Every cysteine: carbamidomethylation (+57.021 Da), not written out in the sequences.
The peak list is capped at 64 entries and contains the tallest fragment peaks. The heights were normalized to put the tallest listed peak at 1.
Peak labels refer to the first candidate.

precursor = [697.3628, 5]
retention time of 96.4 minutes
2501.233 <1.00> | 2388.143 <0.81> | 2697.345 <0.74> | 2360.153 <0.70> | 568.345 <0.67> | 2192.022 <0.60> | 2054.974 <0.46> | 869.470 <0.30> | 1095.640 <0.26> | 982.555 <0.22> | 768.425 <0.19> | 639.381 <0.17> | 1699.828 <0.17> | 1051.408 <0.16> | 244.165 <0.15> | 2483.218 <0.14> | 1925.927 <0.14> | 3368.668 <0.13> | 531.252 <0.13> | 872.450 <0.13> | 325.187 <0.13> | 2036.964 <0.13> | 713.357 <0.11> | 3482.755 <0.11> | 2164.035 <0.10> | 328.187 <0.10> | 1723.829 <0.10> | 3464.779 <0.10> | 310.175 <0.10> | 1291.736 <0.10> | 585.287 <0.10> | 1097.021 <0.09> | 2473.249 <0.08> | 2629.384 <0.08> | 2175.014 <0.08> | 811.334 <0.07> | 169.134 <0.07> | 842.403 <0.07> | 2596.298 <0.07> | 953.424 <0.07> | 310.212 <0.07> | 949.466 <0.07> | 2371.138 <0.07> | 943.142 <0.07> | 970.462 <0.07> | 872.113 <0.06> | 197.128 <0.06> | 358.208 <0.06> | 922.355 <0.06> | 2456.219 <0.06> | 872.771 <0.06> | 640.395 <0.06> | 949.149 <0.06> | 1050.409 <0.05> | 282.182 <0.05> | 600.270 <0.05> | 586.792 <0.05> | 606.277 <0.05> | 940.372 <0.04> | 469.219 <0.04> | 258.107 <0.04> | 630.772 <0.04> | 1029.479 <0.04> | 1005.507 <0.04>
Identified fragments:
| m/z | ion |
|---|---|
| 244.165 | y2 +PK |
| 358.208 | y3 +N |
| 568.345 | y5 +PL |
| 639.381 | y6 +A |
| 768.425 | y7 +E |
| 869.470 | y8 +T |
| 982.555 | y9 +L |
| 1095.640 | y10 +L |
| 2629.384 | y23 |
| 469.219 | b3 +IW[Dioxidation]H |
| 606.277 | b4 +H |
| 630.772 | b9(2+) |
| 1699.828 | b13 |
| 1925.927 | b15 +PE |
| 2054.974 | b16 +E |
| 2192.022 | b17 +H |
| 2388.143 | b19 +PV |
| 2501.233 | b20 +L |
| 872.113 | b21(3+) +L |
| 2036.964 | b16-H2O |
| 2175.014 | b17-NH3 |
| 2371.138 | b19-NH3 |
| 2483.218 | b20-H2O |
| 2596.298 | b21-H2O |
| 2697.345 | b22-H2O |
| 2164.035 | a17 |
| 2360.153 | a19 |
| 2473.249 | a20 |
| 169.134 | internal PV-CO |
| 197.128 | internal PV |
| 282.182 | internal APL |
| 310.212 | internal PVL |
| 325.187 | internal PLN |
| 872.450 | b21(3+) 13C |
Peptide call: IW[Dioxidation]HHTFYNELRVAPEEHPVLLTEAPLNPK (fairly confident)
Precursor error: -0.2 ppm
Bonds covered: 16 of 28
Residues whose order the peaks leave open: I1-H3, T5-F6, Y7-E9, L10-A13, P14-E15, P18-V19, P25-L26, P28-K29

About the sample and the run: The biological source of the sample is Carassius carassius. Brain tissue lysed, acetone-precipitated, reduced, alkylated and trypsin-digested; phosphopeptides enriched on TiO2; nano-LC C18 50 cm, 180 min gradient; Q Exactive data-dependent top-10 HCD, label-free quantitation. Sample conditions: material: brain; extract: phosphopeptides (TiO2 enrichment). Digested with trypsin. MS/MS acquired on Q Exactive.